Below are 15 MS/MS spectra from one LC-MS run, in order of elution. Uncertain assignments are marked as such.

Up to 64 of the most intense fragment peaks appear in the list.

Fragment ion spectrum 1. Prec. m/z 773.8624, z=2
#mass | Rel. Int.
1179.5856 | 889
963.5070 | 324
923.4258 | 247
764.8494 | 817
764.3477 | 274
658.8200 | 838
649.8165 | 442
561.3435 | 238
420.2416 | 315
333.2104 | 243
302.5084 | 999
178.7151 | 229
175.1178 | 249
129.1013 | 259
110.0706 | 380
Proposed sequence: NDHTDGTANSISSVK selected as M+1 (90%)
Peak labels: 333.2104 y3 +SVK, 420.2416 y4 +S, 963.5070 y10, 1179.5856 y12 +TD, 658.8200 y13 2+ +H, 129.1013 y1-H2O, 649.8165 y13-H2O 2+, 764.3477 parent-H2O 2+, 110.0706 Imm-H, 764.8494 parent-H2O 2+ isotope

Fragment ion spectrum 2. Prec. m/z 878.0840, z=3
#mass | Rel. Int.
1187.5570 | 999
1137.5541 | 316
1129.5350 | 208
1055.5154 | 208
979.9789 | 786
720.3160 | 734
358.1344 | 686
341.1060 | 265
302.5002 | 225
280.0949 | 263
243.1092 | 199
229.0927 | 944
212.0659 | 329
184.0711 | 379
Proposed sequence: NNETDVNQSNISKPNQKPLTEM[Oxidation]N selected as M+1 (90%)
Peak labels: 280.0949 y2 +M[Oxidation]N, 720.3160 y6, 1187.5570 y10, 979.9789 y17 2+, 1137.5541 y20 2+ +TDV, 229.0927 b2 +NN, 358.1344 b3 +E, 212.0659 b2-NH3, 341.1060 b3-NH3, 243.1092 int NQ

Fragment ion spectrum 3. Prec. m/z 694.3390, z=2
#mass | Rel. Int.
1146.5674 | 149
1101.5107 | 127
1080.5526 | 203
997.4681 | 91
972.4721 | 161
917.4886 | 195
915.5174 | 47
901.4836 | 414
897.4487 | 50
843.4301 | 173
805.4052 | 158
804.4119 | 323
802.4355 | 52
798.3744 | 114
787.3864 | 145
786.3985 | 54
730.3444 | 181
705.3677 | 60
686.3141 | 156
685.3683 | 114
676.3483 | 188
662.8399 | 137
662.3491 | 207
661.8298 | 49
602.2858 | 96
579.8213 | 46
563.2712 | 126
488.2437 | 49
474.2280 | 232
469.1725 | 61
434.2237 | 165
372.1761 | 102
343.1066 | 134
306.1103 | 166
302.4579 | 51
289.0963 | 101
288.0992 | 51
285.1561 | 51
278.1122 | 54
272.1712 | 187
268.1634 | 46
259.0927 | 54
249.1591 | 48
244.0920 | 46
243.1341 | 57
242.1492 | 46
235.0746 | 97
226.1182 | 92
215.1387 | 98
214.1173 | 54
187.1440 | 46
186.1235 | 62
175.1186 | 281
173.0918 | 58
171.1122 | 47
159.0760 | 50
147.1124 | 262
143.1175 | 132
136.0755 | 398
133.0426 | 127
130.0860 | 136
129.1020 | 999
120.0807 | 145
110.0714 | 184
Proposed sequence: ASM[Oxidation]YIQLESAEK selected as M+2 (99%)
Peak labels: 147.1124 y1 +K, 434.2237 y4 +SAE, 563.2712 y5 +E, 676.3483 y6 +L, 804.4119 y7 +Q, 917.4886 y8 +I, 1080.5526 y9 +Y, 159.0760 b2 +AS, 306.1103 b3 +M[Oxidation], 469.1725 b4 +Y, 129.1020 y1-H2O, 130.0860 y1-NH3, 786.3985 y7-H2O, 787.3864 y7-NH3, 288.0992 b3-H2O, 278.1122 a3, 136.0755 Imm-Y

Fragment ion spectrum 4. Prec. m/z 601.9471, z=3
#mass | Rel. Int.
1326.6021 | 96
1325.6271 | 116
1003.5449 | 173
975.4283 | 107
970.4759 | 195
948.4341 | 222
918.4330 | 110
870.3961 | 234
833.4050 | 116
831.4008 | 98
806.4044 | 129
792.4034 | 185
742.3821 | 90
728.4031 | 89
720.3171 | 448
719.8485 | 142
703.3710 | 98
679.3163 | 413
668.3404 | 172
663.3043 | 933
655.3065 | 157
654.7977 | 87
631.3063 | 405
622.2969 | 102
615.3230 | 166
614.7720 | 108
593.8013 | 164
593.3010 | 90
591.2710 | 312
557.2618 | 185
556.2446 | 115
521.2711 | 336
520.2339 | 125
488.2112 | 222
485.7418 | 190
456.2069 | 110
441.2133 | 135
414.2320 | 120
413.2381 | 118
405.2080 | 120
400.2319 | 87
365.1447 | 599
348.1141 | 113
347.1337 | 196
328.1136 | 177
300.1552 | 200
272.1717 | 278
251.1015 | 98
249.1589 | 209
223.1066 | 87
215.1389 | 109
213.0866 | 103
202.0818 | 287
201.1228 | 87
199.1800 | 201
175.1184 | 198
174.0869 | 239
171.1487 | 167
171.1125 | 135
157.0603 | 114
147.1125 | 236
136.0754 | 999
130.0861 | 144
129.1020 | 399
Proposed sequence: NSYIPDDKSQVDM[Oxidation]FK selected as M+1 (99%)
Peak labels: 147.1125 y1 +K, 441.2133 y3 +M[Oxidation]F, 556.2446 y4 +D, 655.3065 y5 +V, 870.3961 y7 +SQ, 557.2618 y9 2+ +DK, 614.7720 y10 2+ +D, 1325.6271 y11 +P, 663.3043 y11 2+, 719.8485 y12 2+ +I, 202.0818 b2 +NS, 365.1447 b3 +Y, 129.1020 y1-H2O, 130.0861 y1-NH3, 806.4044 y7-CH4SO, 631.3063 y11-CH4SO 2+, 654.7977 y11-NH3 2+, 347.1337 b3-H2O, 348.1141 b3-NH3, 174.0869 a2, 328.1136 int PDD, 456.2069 int PDDK, 136.0754 Imm-Y

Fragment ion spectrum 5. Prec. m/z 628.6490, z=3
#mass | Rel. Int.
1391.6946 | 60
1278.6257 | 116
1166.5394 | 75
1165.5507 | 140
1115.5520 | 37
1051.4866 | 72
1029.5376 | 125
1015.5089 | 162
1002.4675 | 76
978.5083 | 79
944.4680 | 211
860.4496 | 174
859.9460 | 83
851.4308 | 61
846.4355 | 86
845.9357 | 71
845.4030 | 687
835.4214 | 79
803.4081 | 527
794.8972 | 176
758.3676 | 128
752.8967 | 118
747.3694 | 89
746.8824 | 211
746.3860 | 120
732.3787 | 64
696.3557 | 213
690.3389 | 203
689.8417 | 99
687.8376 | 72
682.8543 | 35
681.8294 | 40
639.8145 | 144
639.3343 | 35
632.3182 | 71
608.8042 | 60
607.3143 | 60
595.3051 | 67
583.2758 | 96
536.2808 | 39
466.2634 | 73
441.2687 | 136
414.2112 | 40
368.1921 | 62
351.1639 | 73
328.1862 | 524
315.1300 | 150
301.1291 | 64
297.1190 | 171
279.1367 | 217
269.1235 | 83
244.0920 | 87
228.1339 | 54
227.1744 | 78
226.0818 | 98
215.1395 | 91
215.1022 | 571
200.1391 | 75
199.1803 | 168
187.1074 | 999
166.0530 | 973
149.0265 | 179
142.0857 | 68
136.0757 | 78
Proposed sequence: no peptide assigned

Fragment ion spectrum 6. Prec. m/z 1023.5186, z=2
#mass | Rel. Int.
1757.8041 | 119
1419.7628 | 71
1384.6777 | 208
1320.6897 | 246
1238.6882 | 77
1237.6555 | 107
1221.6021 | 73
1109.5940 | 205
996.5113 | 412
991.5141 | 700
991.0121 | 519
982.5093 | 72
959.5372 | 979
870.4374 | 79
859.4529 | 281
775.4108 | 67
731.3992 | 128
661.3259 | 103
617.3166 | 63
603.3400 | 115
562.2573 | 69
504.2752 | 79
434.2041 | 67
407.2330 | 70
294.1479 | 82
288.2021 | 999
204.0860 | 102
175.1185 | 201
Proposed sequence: AAYGAQVM[Oxidation]QLHQQVTDLR selected as M+1 (99%)
Peak labels: 175.1185 y1 +R, 288.2021 y2 +L, 504.2752 y4 +TD, 603.3400 y5 +V, 731.3992 y6 +Q, 859.4529 y7 +Q, 996.5113 y8 +H, 1109.5940 y9 +L, 1237.6555 y10 +Q, 1384.6777 y11 +M[Oxidation], 870.4374 y15 2+, 434.2041 b5, 562.2573 b6 +Q, 661.3259 b7 +V, 1757.8041 b16, 1320.6897 y11-CH4SO, 1419.7628 y12-CH4SO, 991.0121 parent-CH4SO 2+, 991.5141 parent-CH4SO 2+ isotope

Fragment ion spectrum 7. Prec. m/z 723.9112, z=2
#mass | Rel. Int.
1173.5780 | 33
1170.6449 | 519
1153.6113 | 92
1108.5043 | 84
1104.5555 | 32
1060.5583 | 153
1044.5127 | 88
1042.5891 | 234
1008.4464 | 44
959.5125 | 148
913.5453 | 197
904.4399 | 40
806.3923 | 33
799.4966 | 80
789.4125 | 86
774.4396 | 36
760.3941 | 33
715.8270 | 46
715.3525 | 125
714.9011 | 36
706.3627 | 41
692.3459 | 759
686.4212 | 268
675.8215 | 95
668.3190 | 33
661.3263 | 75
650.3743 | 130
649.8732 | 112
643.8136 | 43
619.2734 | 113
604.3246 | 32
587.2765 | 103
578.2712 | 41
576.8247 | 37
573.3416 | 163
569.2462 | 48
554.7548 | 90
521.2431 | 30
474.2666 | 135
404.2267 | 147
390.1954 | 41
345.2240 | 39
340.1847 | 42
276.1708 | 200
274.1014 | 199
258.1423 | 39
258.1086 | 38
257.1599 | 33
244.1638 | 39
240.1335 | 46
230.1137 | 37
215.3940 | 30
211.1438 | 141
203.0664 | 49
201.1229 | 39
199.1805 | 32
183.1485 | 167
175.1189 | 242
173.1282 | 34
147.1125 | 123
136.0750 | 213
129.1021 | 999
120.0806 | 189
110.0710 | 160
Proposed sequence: FKQENILVEAVR selected as M+1 (99%)
Peak labels: 175.1189 y1 +R, 345.2240 y3 +AV, 474.2666 y4 +E, 686.4212 y6 +LV, 799.4966 y7 +I, 913.5453 y8 +N, 1042.5891 y9 +E, 1170.6449 y10 +Q, 649.8732 y11 2+ +K, 276.1708 b2 +FK, 404.2267 b3 +Q, 760.3941 b6 +ENI, 257.1599 y2-NH3, 1153.6113 y10-NH3, 576.8247 y10-H2O 2+, 714.9011 parent-NH3 2+, 120.0806 Imm-F, 650.3743 y11 2+ isotope

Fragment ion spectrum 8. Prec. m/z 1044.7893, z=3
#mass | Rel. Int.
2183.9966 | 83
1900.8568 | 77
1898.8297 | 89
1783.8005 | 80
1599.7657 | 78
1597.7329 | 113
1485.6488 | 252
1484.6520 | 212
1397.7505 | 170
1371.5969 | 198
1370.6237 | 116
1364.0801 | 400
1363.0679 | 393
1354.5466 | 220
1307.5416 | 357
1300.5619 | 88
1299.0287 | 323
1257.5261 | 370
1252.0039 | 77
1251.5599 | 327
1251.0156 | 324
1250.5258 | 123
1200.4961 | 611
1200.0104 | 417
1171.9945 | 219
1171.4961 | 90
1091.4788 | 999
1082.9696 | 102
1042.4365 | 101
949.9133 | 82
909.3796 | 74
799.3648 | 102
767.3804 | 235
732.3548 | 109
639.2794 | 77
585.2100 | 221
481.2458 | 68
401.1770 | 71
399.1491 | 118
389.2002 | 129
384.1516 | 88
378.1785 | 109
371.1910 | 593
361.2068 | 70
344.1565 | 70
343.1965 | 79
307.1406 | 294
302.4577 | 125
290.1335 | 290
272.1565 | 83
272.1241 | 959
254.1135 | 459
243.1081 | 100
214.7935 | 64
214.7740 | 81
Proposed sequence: STTVQNTGC[Carbamidomethyl]PADDADLNLSQC[Carbamidomethyl]DKNFAC[Carbamidomethyl]K selected as M+2 (98%)
Peak labels: 307.1406 y2 +C[Carbamidomethyl]K, 378.1785 y3 +A, 639.2794 y5 +NF, 767.3804 y6 +K, 1042.4365 y8 +C[Carbamidomethyl]D, 1257.5261 y10 +SQ, 1370.6237 y11 +L, 1484.6520 y12 +N, 1597.7329 y13 +L, 799.3648 y13 2+, 1783.8005 y15 +AD, 1898.8297 y16 +D, 949.9133 y16 2+, 1091.4788 y19 2+ +PAD, 1171.4961 y20 2+ +C[Carbamidomethyl], 1200.0104 y21 2+ +G, 1250.5258 y22 2+ +T, 1307.5416 y23 2+ +N, 290.1335 b3 +STT, 389.2002 b4 +V, 732.3548 b7 +QNT, 1082.9696 y19-NH3 2+, 1299.0287 y23-NH3 2+, 1363.0679 y24-NH3 2+, 272.1241 b3-H2O, 371.1910 b4-H2O, 361.2068 a4, 243.1081 int QN, 344.1565 int QNT, 399.1491 int PADD, 401.1770 int QNTG, 585.2100 int PADDAD, 1171.9945 y20 2+ isotope, 1485.6488 y12 isotope

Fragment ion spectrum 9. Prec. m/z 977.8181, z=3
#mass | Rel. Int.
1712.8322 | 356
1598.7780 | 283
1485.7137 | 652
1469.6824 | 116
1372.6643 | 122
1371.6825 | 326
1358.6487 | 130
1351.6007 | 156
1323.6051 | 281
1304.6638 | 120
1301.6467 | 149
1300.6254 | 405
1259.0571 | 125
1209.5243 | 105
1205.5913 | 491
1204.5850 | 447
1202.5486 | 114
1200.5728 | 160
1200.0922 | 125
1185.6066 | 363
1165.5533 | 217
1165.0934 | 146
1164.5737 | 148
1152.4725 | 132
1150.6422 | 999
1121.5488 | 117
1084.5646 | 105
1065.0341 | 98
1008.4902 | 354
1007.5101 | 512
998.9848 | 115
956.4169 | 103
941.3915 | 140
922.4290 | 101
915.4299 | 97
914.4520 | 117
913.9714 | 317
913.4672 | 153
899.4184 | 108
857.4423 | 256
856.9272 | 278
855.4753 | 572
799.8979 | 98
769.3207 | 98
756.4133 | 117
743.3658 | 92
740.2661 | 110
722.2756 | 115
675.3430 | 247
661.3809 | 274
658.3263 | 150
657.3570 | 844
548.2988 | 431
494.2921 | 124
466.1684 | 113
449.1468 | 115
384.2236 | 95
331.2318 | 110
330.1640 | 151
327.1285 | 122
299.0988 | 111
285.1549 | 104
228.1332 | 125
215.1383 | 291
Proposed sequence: TLDNSASNLGMLNINADTTQGHISSNLK selected as M+2 (95%)
Peak labels: 548.2988 y5, 661.3809 y6 +I, 855.4753 y8 +GH, 1084.5646 y10 +TQ, 1185.6066 y11 +T, 1300.6254 y12 +D, 1371.6825 y13 +A, 1485.7137 y14 +N, 743.3658 y14 2+, 1598.7780 y15 +I, 799.8979 y15 2+, 1712.8322 y16 +N, 856.9272 y16 2+, 913.4672 y17 2+ +L, 1007.5101 y19 2+ +GM, 1164.5737 y22 2+ +SNL, 1200.0922 y23 2+ +A, 215.1383 b2 +TL, 330.1640 b3 +D, 998.9848 y19-NH3 2+, 899.4184 b9-NH3, 956.4169 b10-NH3, 1200.5728 b12-NH3, 228.1332 int NL, 285.1549 int NLG, 913.9714 y17 2+ isotope

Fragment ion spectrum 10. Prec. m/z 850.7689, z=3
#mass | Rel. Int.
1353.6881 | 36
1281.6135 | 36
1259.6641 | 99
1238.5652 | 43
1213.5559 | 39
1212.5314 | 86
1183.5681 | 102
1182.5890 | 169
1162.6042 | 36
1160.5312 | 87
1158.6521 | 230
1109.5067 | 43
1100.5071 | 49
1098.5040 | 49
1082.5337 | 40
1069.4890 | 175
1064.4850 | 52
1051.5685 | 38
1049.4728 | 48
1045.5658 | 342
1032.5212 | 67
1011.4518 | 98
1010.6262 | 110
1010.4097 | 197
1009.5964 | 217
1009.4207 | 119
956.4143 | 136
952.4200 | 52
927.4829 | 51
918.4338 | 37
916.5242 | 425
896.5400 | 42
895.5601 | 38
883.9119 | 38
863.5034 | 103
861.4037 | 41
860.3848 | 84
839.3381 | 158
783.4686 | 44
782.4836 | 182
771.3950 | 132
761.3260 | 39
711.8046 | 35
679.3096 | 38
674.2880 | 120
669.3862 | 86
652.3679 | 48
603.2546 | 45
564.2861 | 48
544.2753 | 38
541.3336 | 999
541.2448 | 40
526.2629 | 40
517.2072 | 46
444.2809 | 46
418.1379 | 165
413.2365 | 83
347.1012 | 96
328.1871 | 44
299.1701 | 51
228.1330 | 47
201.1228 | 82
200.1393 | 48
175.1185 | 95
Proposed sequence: DKC[Carbamidomethyl]GAAASVGFM[Oxidation]QTVNLLQPPTVK selected as M+2 (90%)
Peak labels: 444.2809 y4, 541.3336 y5 +P, 669.3862 y6 +Q, 782.4836 y7 +L, 895.5601 y8 +L, 1009.5964 y9 +N, 603.2546 b6, 674.2880 b7 +A, 761.3260 b8 +S, 860.3848 b9 +V, 1064.4850 b11 +GF, 883.9119 b17 2+, 652.3679 y6-NH3, 711.8046 b14-H2O 2+

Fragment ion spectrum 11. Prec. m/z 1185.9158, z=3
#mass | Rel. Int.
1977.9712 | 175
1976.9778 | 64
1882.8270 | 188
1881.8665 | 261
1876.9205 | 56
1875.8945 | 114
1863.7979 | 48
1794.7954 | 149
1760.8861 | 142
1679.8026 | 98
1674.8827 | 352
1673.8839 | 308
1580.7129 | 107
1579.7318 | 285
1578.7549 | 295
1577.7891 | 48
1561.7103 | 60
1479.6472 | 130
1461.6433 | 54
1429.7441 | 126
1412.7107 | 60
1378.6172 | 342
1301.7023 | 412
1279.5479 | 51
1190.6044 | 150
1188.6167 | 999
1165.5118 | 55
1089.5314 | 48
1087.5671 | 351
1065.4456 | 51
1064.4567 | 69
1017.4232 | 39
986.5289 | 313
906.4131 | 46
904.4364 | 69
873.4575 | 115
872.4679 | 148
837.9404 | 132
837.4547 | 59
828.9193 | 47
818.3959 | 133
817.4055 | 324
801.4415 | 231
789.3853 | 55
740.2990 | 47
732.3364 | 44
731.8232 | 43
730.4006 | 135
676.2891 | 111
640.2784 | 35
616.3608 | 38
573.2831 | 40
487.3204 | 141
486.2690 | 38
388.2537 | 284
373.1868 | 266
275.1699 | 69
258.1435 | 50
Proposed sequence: KETSSGNISC[Carbamidomethyl]TNVTVTDSPFQITTNAANEVLQK selected as M+1 (95%)
Peak labels: 275.1699 y2 +QK, 388.2537 y3 +L, 487.3204 y4 +V, 616.3608 y5 +E, 730.4006 y6 +N, 801.4415 y7 +A, 872.4679 y8 +A, 986.5289 y9 +N, 1087.5671 y10 +T, 1188.6167 y11 +T, 1301.7023 y12 +I, 1429.7441 y13 +Q, 1673.8839 y15 +PF, 837.4547 y15 2+, 1760.8861 y16 +S, 1976.9778 y18 +TD, 258.1435 b2 +KE, 817.4055 b8, 904.4364 b9 +S, 1064.4567 b10 +C[Carbamidomethyl], 1165.5118 b11 +T, 1279.5479 b12 +N, 640.2784 b12 2+, 1378.6172 b13 +V, 1479.6472 b14 +T, 1578.7549 b15 +V, 1679.8026 b16 +T, 1794.7954 b17 +D, 1881.8665 b18 +S, 1412.7107 y13-NH3, 828.9193 y15-NH3 2+, 1461.6433 b14-H2O, 731.8232 b14-NH3 2+, 1561.7103 b15-NH3, 1863.7979 b18-H2O, 373.1868 int PFQ, 486.2690 int PFQI, 1674.8827 y15 isotope, 1977.9712 y18 isotope

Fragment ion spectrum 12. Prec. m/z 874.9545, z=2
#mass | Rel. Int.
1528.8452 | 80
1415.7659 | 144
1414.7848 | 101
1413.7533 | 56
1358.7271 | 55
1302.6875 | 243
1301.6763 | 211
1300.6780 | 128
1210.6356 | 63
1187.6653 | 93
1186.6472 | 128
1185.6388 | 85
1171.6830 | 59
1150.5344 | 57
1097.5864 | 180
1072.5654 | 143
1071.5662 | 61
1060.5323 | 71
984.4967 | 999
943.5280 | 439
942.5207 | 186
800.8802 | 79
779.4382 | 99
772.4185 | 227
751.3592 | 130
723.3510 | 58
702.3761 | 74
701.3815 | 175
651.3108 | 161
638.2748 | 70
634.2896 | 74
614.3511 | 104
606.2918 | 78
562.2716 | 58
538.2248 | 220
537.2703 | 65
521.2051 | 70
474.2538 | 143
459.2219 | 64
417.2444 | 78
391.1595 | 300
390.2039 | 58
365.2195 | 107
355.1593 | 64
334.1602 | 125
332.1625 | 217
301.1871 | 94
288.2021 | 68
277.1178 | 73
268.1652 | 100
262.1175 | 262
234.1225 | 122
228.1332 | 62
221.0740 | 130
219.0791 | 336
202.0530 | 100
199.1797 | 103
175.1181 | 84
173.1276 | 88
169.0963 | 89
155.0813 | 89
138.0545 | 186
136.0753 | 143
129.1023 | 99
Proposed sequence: NFEFLIPDAPEQISK selected as M+1 (99%)
Peak labels: 701.3815 y6, 772.4185 y7 +A, 984.4967 y9 +PD, 1097.5864 y10 +I, 262.1175 b2 +NF, 391.1595 b3 +E, 538.2248 b4 +F, 651.3108 b5 +L, 129.1023 y1-H2O, 521.2051 b4-NH3, 634.2896 b5-NH3, 234.1225 a2, 355.1593 int PEQ, 390.2039 int EFL, 537.2703 int FEFL, 638.2748 int PDAPEQ

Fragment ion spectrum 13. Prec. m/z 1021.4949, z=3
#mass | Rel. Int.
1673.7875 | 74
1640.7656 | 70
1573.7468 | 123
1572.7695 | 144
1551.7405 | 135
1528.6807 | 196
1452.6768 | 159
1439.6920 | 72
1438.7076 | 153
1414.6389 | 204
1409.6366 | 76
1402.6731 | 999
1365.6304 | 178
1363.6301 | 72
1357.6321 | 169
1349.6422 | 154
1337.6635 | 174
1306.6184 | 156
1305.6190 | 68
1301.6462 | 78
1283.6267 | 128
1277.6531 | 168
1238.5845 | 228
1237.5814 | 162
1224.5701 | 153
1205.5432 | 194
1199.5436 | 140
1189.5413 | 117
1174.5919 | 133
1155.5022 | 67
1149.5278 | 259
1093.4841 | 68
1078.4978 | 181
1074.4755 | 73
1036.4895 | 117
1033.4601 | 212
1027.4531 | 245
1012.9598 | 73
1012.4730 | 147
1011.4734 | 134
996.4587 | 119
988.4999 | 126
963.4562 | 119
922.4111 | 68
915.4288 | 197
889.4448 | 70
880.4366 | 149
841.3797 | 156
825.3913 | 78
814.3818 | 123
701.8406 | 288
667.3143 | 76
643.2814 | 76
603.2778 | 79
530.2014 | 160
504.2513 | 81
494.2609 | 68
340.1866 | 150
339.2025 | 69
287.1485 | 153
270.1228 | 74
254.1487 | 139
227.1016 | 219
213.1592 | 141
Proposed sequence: QWYSLEDTSLYTGLPGVAYTFYHYGK selected as M+3 (90%)
Peak labels: 504.2513 y4, 667.3143 y5 +Y, 814.3818 y6 +F, 915.4288 y7 +T, 1078.4978 y8 +Y, 1149.5278 y9 +A, 1305.6190 y11 +GV, 1402.6731 y12 +P, 701.8406 y12 2+, 1572.7695 y14 +GL, 1205.5432 b10-H2O, 287.1485 a2, 254.1487 int PGV, 1306.6184 y11 isotope

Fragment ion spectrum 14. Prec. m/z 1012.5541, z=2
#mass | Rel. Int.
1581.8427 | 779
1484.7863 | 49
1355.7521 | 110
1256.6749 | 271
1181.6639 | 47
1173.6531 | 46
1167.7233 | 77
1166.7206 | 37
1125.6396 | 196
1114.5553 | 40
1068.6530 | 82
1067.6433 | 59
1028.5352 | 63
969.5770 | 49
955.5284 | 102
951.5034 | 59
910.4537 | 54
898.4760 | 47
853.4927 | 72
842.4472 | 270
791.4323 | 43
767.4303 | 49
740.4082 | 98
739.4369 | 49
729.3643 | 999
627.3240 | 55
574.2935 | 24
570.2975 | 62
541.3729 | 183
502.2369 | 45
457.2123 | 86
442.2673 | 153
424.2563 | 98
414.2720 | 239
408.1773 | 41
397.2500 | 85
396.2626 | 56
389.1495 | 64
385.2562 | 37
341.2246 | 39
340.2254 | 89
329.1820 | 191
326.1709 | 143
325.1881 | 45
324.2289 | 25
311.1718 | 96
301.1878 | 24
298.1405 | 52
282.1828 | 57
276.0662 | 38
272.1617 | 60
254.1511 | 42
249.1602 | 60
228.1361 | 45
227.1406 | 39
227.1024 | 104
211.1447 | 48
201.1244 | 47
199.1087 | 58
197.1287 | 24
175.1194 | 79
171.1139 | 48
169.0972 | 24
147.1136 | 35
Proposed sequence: TGLGLPEVMLGLLPGGGGTQR selected as M+1 (99%)
Peak labels: 175.1194 y1 +R, 729.3643 y8, 842.4472 y9 +L, 955.5284 y10 +L, 1125.6396 y12 +LG, 1256.6749 y13 +M, 1355.7521 y14 +V, 1484.7863 y15 +E, 1581.8427 y16 +P, 791.4323 y16 2+, 272.1617 b3 +TGL, 329.1820 b4 +G, 442.2673 b5 +L, 767.4303 b8 +PEV, 898.4760 b9 +M, 1181.6639 b12 +LGL, 254.1511 b3-H2O, 311.1718 b4-H2O, 424.2563 b5-H2O, 301.1878 a4, 414.2720 a5, 739.4369 a8, 171.1139 int GL, 199.1087 int PE-CO, 211.1447 int LP, 227.1024 int PE, 228.1361 int GLG, 324.2289 int LLP, 325.1881 int LPGG, 326.1709 int PEV, 457.2123 int PEVM, 570.2975 int PEVML

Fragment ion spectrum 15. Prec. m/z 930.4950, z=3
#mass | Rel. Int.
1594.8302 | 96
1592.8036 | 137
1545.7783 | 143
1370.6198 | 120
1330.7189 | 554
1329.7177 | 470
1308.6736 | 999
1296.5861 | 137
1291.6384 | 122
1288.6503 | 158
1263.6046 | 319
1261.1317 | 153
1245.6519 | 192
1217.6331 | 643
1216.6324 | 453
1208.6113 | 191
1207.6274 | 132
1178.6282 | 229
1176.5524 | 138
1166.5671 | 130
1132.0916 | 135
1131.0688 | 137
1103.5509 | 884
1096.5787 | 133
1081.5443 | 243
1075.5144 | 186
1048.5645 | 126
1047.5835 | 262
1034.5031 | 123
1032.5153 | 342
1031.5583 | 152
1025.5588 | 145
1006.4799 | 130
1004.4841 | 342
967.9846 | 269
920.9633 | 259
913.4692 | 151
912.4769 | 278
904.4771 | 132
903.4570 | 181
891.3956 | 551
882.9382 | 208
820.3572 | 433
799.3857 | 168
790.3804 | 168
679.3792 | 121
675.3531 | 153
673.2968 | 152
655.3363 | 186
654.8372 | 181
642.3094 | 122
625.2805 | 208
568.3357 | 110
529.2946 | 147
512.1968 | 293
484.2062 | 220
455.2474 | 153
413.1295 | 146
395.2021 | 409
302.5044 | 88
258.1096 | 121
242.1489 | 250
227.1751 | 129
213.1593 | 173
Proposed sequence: LVDDGATLQLGIGNIPDAILC[Carbamidomethyl]ALGNHK selected as M+1 (90%)
Peak labels: 799.3857 y7, 912.4769 y8 +L, 1025.5588 y9 +I, 1096.5787 y10 +A, 1308.6736 y12 +PD, 654.8372 y12 2+, 1592.8036 y15 +GNI, 1288.6503 y25 2+, 213.1593 b2 +LV, 913.4692 b9, 1291.6384 y12-NH3, 1178.6282 b12-H2O, 655.3363 y12 2+ isotope

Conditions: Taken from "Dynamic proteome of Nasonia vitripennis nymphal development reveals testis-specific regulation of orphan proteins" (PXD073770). Taxonomy: Nasonia vitripennis. Proteins were cut into peptides with trypsin. Instrument | Q Exactive HF.